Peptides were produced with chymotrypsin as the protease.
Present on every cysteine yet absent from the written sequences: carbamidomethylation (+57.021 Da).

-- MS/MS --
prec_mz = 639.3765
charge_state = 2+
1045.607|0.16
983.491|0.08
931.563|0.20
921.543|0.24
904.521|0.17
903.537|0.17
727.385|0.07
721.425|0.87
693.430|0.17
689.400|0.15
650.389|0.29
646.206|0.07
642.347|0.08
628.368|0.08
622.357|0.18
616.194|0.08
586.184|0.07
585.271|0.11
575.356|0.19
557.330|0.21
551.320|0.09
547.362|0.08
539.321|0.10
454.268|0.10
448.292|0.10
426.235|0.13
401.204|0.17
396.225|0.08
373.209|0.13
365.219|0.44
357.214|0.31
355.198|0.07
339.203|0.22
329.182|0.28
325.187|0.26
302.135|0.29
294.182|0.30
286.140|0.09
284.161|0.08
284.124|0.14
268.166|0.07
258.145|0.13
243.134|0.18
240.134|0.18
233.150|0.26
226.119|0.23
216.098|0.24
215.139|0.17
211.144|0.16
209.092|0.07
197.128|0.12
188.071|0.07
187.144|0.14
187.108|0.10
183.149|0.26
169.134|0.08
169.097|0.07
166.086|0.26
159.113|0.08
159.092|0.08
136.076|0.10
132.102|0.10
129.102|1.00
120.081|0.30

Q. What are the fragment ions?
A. 132.102 is y1+, 233.150 is y2+, 557.330 is y5+, 628.368 is y6+, 921.543 is y9+, 258.145 is b2+, 357.214 is b3+, 454.268 is b4+, 551.320 is b5+, 650.389 is b6+, 721.425 is b7+, 931.563 is b9+, 1045.607 is b10+, 215.139 is y2-H2O+, 329.182 is y3-H2O+, 539.321 is y5-H2O+, 903.537 is y9-H2O+, 904.521 is y9-NH3+, 240.134 is b2-H2O+, 339.203 is b3-H2O+, 693.430 is a7+, 268.166 is PVA internal, 294.182 is VPP internal, 325.187 is PIN internal, 365.219 is PPVA internal, 396.225 is APIN internal, 426.235 is PINT internal, 575.356 is PPVAPI internal

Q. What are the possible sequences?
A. KEVPPVAPINTL, probability 0.99

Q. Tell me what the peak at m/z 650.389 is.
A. The peak at m/z 650.389 is the ion b6+, which here means the first 6 residues (KEVPPV), charge 1+.

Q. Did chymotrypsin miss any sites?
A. No missed cleavages.

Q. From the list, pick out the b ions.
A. b2, b3, b4, b5, b6, b7, b9 and b10.